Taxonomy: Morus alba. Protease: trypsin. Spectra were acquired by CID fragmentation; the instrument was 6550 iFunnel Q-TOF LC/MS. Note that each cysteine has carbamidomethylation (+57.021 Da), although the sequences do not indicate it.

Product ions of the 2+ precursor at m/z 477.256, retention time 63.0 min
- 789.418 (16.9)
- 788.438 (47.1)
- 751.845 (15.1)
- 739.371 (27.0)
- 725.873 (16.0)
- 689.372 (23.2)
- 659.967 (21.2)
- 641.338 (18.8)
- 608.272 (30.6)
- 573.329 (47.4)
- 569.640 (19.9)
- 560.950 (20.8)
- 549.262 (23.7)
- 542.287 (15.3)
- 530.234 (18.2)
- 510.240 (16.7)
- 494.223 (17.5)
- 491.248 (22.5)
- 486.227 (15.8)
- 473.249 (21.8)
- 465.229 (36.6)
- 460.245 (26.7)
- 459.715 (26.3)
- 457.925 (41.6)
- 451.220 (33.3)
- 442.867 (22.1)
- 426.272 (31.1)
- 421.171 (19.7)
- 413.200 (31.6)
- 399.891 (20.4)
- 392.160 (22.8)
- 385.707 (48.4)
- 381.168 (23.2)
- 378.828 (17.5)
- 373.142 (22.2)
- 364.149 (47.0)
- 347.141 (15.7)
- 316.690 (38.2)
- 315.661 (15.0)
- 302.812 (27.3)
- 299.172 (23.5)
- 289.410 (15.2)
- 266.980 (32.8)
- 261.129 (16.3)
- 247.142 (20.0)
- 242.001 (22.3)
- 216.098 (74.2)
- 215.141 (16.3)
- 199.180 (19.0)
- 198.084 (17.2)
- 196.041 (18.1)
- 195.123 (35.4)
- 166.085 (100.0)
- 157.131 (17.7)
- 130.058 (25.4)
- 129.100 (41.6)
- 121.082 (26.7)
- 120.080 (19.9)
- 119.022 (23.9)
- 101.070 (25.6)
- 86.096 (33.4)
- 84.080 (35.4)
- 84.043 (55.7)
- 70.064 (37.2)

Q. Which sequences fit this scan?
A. KSPLFSQF
Assignment confidence: high

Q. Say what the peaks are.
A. imm P at 70.06 | imm Q-NH3 at 84.04 | imm K-NH3 at 84.08 | imm L/I at 86.10 | imm Q at 101.07 | imm F at 120.08 | y1 at 166.09 | y3-NH3 at 364.15 | b7-H2O++ at 385.71 | b4 at 426.27 | y4-H2O at 510.24 | b5 at 573.33 | y5 at 641.34 | b7 at 788.44

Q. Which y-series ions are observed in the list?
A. y1 and y5.

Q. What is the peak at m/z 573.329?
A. The peak at m/z 573.329 comes from b5, that is, the first 5 residues (KSPLF), charge 1+.

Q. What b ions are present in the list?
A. b4, b5 and b7.

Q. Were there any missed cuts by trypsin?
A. 1; cleavage was missed after K1.